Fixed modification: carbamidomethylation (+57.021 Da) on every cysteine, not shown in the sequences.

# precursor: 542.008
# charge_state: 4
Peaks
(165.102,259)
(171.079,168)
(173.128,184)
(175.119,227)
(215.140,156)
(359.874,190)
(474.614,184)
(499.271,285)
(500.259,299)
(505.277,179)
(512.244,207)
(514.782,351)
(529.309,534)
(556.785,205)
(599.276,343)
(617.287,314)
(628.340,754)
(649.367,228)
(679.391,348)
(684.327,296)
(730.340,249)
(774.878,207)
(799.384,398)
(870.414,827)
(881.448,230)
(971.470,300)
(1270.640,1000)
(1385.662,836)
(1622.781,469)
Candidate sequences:
1. DKASQSYDSAGQVKDDVSHK | possible, 60%
Neutral mass: 2164.003 Da
Explained peaks:
1270.640	y12
1385.662	y13
599.276	b6-H2O
617.287	b6
684.327	y13-H2O++
774.878	y14++
512.244	b5-H2O
556.785	y10++

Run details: The sample was obtained from Arabidopsis thaliana. Recorded for this sample: material: seedlings; time: 14 days; extract: anti-GFP co-immunoprecipitate. Enzyme: trypsin. Instrument used: Q Exactive. Processing: isotope clusters collapsed and converted to charge 1; other peaks left as measured.